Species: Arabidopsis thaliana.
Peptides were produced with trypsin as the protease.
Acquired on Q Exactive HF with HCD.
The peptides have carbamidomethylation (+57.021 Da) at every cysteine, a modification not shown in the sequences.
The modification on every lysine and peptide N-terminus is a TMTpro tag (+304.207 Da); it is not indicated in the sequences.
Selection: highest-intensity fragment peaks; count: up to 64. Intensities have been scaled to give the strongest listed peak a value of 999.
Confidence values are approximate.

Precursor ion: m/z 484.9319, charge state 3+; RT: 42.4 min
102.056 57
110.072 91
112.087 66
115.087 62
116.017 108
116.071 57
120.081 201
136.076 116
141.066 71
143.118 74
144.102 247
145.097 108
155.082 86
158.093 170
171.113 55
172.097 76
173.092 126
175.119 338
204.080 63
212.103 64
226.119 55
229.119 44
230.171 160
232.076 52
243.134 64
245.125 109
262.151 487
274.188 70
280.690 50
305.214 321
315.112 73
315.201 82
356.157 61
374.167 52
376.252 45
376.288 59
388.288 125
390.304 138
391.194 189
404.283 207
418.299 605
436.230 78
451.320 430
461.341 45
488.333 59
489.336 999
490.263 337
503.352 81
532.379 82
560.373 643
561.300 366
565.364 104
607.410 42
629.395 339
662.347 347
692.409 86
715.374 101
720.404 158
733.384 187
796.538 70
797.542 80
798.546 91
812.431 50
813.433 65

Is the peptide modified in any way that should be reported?
No modification to report.

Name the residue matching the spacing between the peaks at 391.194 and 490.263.
Gap: 99.069 | Match: valine (V) | Residue mass: 99.068

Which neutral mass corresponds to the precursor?
The neutral mass is 1451.774 Da, from (m/z − 1.00728) × 3.

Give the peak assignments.
175.119 is y1+ +R | 262.151 is y2+ +S | 391.194 is y3+ +E | 490.263 is y4+ +V | 561.300 is y5+ +A | 662.347 is y6+ +T | 733.384 is y7+ +A | 418.299 is b1+ +L | 489.336 is b2+ +A | 560.373 is b3+ +A | 720.404 is b4+ +C | 158.093 is y1-NH3+ | 245.125 is y2-NH3+ | 374.167 is y3-NH3+ | 715.374 is y7-H2O+ | 390.304 is a1+ | 461.341 is a2+ | 532.379 is a3+ | 692.409 is a4+ | 143.118 is internal AV-CO | 145.097 is internal AT-CO | 155.082 is internal AT-H2O | 171.113 is internal AV | 173.092 is internal AT | 204.080 is internal AC-CO | 229.119 is internal VE | 232.076 is internal AC | 102.056 is Imm-E | 112.087 is Imm-R-NH3 | 305.214 is intact tag

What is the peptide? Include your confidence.
LAACATAVESR - 0.99

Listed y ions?
y1, y2, y3, y4, y5, y6 and y7.

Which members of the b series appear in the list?
b1, b2, b3 and b4.